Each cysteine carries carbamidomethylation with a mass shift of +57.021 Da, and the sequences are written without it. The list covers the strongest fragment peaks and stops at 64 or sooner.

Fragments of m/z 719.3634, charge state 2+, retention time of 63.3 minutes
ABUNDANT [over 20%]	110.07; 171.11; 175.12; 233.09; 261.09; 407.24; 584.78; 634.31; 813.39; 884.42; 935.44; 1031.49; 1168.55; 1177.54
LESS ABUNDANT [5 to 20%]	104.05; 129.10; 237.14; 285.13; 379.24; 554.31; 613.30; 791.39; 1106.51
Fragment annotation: 110.07 (imm(H)), 171.11 (b2), 175.12 (y1), 237.14 (int(VH)), 285.13 (int(HF)), 379.24 (a4), 407.24 (b4), 554.31 (b5), 584.78 (y10^2), 613.30 (y5), 634.31 (y11^2), 813.39 (y7), 884.42 (y8), 1031.49 (y9), 1168.55 (y10)
Rank 1: AVVHFAAESHVDR
Estimated confidence: firm
Other possibilities: nothing close
Molecular formula: C63H96N20O19
Share of listed intensity explained: 76%
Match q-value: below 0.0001
Source protein: dTDP-glucose 4,6-dehydratase (rffG, Q88LZ1)
Residues: 75-87
Taxon: Pseudomonas putida
Precursor neutral mass: 1436.712 Da
Residues the ladder does not order: A1-V2, A7-E8, S9-D12
Probably co-isolated: MEAGNGSTEDLTGR/2 at m/z 719.32, with 261.09 (b2), 791.39 (y7), 935.44 (y9), 1106.51 (y11), 1177.54 (y12)

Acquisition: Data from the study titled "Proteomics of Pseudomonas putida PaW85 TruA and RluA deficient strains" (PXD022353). Material from Pseudomonas putida KT2440 was analysed. Cleavage enzyme: trypsin. Measurements were performed with LTQ Orbitrap XL as the instrument.